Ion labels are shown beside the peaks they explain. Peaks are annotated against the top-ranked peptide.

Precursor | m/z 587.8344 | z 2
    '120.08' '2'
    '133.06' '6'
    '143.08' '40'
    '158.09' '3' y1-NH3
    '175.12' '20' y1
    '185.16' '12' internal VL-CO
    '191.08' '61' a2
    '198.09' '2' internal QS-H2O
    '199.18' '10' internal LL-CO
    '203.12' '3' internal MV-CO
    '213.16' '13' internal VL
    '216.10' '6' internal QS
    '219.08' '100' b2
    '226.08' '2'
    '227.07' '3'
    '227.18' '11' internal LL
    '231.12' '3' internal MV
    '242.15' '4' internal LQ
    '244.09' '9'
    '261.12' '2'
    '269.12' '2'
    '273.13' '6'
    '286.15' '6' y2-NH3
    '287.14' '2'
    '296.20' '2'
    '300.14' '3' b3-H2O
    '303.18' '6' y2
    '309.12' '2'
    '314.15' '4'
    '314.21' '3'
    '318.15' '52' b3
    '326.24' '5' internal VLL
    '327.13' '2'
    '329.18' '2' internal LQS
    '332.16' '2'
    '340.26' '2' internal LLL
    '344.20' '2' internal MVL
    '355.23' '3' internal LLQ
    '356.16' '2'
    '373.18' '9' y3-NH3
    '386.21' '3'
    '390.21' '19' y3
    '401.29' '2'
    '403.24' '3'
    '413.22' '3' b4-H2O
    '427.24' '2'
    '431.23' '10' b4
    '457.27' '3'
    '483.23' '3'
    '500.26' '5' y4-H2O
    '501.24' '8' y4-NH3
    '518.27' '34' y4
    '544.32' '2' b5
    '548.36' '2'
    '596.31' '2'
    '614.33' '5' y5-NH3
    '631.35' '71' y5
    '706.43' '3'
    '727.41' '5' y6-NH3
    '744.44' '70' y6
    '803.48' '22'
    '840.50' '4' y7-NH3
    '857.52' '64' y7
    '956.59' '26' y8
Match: SMVLLLQSQR
Confidence: 99%
Elemental formula: C50H91N15O15S
Calculated mass: 1173.6540 Da
Mass error: +0.2 ppm
Backbone bonds with an ion: 8 of 9
Measured neutral mass: 1173.654 Da
Order taken from the database: S1-M2

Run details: Sample conditions: run type: standard. Fragment ions were generated by HCD. The sample consists of synthetic peptides.